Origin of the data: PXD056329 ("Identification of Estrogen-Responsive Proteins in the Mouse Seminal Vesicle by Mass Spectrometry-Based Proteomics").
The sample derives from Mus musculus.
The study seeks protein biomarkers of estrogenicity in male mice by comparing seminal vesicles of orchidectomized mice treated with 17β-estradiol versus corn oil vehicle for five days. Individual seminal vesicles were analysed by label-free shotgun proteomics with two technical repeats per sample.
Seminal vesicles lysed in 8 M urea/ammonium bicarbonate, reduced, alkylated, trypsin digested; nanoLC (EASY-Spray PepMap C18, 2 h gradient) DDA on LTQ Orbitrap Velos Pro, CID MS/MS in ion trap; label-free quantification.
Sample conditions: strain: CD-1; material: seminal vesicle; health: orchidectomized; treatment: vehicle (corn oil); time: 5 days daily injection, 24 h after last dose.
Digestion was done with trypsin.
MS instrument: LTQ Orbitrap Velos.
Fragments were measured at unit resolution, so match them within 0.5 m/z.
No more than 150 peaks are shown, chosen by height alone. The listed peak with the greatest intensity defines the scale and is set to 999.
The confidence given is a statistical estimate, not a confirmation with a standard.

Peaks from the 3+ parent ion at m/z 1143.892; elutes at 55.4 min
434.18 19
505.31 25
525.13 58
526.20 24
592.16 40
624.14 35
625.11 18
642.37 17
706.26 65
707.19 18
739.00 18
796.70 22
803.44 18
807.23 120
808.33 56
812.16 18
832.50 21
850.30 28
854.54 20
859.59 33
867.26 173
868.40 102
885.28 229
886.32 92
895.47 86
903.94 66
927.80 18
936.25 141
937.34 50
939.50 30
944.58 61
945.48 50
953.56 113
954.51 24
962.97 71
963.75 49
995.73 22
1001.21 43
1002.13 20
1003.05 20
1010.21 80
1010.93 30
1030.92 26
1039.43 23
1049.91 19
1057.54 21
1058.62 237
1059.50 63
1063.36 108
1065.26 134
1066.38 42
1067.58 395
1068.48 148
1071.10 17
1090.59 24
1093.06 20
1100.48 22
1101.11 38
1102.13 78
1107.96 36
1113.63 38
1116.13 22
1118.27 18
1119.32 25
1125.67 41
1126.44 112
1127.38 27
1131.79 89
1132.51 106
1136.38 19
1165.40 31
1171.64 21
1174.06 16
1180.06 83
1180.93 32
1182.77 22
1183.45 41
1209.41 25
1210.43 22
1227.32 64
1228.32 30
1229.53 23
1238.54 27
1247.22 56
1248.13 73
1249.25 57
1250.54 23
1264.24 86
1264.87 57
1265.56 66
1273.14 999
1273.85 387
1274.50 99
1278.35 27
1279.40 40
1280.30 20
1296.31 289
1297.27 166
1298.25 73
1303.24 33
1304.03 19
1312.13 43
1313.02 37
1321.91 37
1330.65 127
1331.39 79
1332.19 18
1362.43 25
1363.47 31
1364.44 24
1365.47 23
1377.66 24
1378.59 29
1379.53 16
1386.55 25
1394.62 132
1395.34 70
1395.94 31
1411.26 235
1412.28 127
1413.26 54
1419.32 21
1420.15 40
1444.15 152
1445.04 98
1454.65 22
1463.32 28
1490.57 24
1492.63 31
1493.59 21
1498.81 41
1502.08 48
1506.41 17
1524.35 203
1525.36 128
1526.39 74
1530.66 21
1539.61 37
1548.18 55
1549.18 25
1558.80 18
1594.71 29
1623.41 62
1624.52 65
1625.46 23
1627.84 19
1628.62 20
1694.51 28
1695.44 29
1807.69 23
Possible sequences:
  ELANDVKDWRPALNLAVLDC[Carbamidomethyl]AEETNSAVC[Carbamidomethyl]R [0.99]
PTMs: carbamidomethylation on C20 and carbamidomethylation on C29; Calculated mass: 3428.6453 Da; Bond coverage: 14 of 29; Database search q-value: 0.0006; Taxon: Mus musculus; Observed mass: 3428.654 Da; Stretches of unproven order: E1-L2, A3-D5, R10-N14, A16-V17, L18-D19, C20-A21, T24-N25, S26-R30
Peak assignments:
y5 592.16
b6-18 624.14
y7 807.23
y7 isotope 808.33
b8-18 867.26
b8 885.28
b8 isotope 886.32
y8 936.25
y8 isotope 937.34
b17(2+) 953.56
b19-18(2+) 1058.62
y28(3+) 1063.36
y9 1065.26
y9 isotope 1066.38
b19(2+) 1067.58
y10-17 1119.32
y21(2+) 1180.06
b10-18 1209.41
y22(2+) 1273.14
y11-18 1278.35
y11 1296.31
y11 isotope 1297.27
y23(2+) 1330.65
y24(2+) 1394.62
y12 or b25-17(2+) 1411.26
y25(2+) 1444.15
b13-18 1490.57
y13 1524.35
y13 isotope 1525.36
y15 1694.51
y15 isotope 1695.44
y16 1807.69